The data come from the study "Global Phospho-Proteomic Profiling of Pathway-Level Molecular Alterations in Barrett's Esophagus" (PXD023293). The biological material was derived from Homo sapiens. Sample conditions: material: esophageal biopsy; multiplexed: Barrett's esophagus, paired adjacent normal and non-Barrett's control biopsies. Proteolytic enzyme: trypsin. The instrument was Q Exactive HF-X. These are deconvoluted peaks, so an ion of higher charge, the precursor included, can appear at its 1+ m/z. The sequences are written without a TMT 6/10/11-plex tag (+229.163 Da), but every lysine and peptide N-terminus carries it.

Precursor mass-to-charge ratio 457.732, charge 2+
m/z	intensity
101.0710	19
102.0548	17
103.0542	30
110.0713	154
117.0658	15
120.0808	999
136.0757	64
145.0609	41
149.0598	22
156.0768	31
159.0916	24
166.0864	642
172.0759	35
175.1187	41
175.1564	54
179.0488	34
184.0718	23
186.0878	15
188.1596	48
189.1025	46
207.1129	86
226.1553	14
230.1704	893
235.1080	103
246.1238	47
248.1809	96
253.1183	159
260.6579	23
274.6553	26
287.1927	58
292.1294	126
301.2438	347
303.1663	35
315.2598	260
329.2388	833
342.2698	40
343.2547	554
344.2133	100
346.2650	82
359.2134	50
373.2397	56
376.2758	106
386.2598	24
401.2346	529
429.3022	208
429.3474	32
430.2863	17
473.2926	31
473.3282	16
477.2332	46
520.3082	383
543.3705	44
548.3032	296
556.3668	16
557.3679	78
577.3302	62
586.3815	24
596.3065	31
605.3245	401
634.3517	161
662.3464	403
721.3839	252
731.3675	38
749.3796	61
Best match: GNFGGSF [0.99]
Modified residues: only the fixed ones
Elemental formula: C39[13C]4H60N9[15N]O12
Calculated mass: 913.4497 Da
Bond coverage: 6 of 6
Neutral mass: 913.449 Da
Cleavage: one end was not made by the enzyme
Interpreted peaks:
immonium F: 120.0808
whole tag: 230.1704
y1: 166.0864
b2: 401.2346
b5: 662.3464
b4: 605.3245
a3: 520.3082
b3: 548.3032
a6: 721.3839
a5: 634.3517
y2: 253.1183
y3-H2O: 292.1294
y2-H2O: 235.1080
a4: 577.3302
b6: 749.3796
b1: 287.1927
a2: 373.2397
int(GS): 145.0609
b6-H2O: 731.3675
int(GS-CO): 117.0658